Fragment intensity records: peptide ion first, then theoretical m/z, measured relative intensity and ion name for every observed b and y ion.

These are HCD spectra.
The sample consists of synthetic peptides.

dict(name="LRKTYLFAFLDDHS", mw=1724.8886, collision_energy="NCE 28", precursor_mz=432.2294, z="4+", productMz=[106.05, 243.11, 293.63, 358.14, 367.16, 388.24, 398.29, 461.78, 473.16, 497.30, 570.83, 586.25, 662.40, 733.32, 775.48, 922.55, 993.59], RelativeIntensity=[4, 28, 10, 17, 2, 8, 2, 22, 100, 44, 21, 51, 4, 5, 7, 11, 12], annotation=["y1", "y2", "y5^2", "y3", "y6^2", "b6^2", "b3", "b7^2", "y4", "b8^2", "b9^2", "y5", "b5", "y6", "b6", "b7", "b8"])

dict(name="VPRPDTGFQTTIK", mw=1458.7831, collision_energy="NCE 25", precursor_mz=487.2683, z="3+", productMz=[147.11, 260.20, 283.16, 295.68, 333.68, 361.24, 362.19, 369.21, 435.73, 448.25, 462.29, 499.76, 565.31, 590.35, 600.80, 632.34, 666.36, 680.86, 723.38, 737.42, 794.44, 870.45, 895.49], RelativeIntensity=[3, 2, 2, 1, 2, 1, 3, 3, 2, 2, 8, 2, 3, 12, 2, 6, 3, 100, 10, 4, 3, 2, 1], annotation=["y1", "y2", "b5^2", "y5^2", "b6^2", "y3", "b7^2", "y6^2", "b8^2", "y8^2", "y4", "b9^2", "b5", "y5", "b11^2", "y11^2", "b6", "y12^2", "b7", "y6", "y7", "b8", "y8"])

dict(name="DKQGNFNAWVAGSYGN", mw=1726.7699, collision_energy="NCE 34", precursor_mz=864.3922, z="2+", productMz=[133.06, 190.08, 244.13, 353.15, 372.19, 429.21, 438.20, 440.18, 497.20, 531.24, 543.25, 568.24, 580.78, 644.81, 667.30, 688.32, 690.32, 804.36, 853.38, 875.40, 1061.48, 1160.55, 1231.59, 1375.64], RelativeIntensity=[94, 100, 27, 91, 25, 9, 5, 16, 19, 11, 15, 45, 9, 3, 14, 3, 20, 15, 4, 30, 21, 16, 7, 4], annotation=["y1", "y2", "b2", "y3", "b3", "b4", "b8^2", "y4", "y5", "b9^2", "b5", "y6", "b10^2", "b12^2", "y7", "b13^2", "b6", "b7", "y8", "b8", "b9", "b10", "b11", "b13"])

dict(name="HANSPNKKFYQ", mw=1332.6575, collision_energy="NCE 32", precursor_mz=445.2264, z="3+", productMz=[147.08, 209.10, 310.14, 323.15, 410.18, 439.24, 462.75, 506.27, 512.77, 585.30, 594.30, 621.27, 713.40, 749.37], RelativeIntensity=[100, 79, 10, 14, 75, 18, 8, 8, 20, 16, 14, 16, 11, 13], annotation=["y1", "b2", "y2", "b3", "b4", "b8^2", "y7^2", "y8^2", "b9^2", "y4", "b10^2", "b6", "y5", "b7"])

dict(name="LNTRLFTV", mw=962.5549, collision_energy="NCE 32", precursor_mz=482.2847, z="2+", productMz=[118.09, 219.13, 423.75, 485.28, 598.37, 635.39, 736.44, 745.44, 846.48, 850.48], RelativeIntensity=[64, 72, 15, 17, 14, 16, 100, 100, 45, 88], annotation=["y1", "y2", "b7^2", "b4", "b5", "y5", "y6", "b6", "b7", "y7"])

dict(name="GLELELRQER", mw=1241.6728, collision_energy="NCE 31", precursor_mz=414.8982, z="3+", productMz=[171.11, 175.12, 294.66, 304.16, 351.21, 415.73, 432.22, 472.27, 536.79], RelativeIntensity=[9, 13, 2, 1, 24, 9, 5, 38, 100], annotation=["b2", "y1", "y4^2", "y2", "y5^2", "y6^2", "y3", "y7^2", "y8^2"])

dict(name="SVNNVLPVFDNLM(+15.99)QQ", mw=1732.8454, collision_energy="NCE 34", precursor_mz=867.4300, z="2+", productMz=[147.08, 187.11, 275.14, 301.15, 415.19, 422.17, 514.26, 535.25, 627.35, 649.30, 724.40, 764.32, 823.47, 911.39, 1107.51, 1220.60], RelativeIntensity=[18, 20, 30, 24, 63, 50, 100, 8, 19, 5, 3, 3, 2, 8, 34, 6], annotation=["y1", "b2", "y2", "b3", "b4", "y3", "b5", "y4", "b6", "y5", "b7", "y6", "b8", "y7", "y9", "y10"])

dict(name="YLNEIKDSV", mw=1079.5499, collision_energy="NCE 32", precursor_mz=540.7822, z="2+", productMz=[118.09, 205.12, 277.15, 320.15, 391.20, 402.71, 448.24, 459.25, 520.24, 561.32, 633.32, 690.37, 804.41, 876.45, 917.49, 963.48], RelativeIntensity=[11, 8, 47, 2, 12, 1, 95, 3, 11, 54, 2, 22, 100, 4, 19, 5], annotation=["y1", "y2", "b2", "y3", "b3", "y7^2", "y4", "y8^2", "b4", "y5", "b5", "y6", "y7", "b7", "y8", "b8"])

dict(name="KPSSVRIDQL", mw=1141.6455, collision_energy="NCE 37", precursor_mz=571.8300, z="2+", productMz=[132.10, 226.15, 442.25, 499.29, 506.28, 507.78, 644.37, 743.44, 830.47, 917.51, 1014.56], RelativeIntensity=[3, 9, 4, 2, 1, 7, 2, 3, 14, 47, 100], annotation=["y1", "b2", "b8^2", "b5", "b9^2", "y9^2", "y5", "y6", "y7", "y8", "y9"])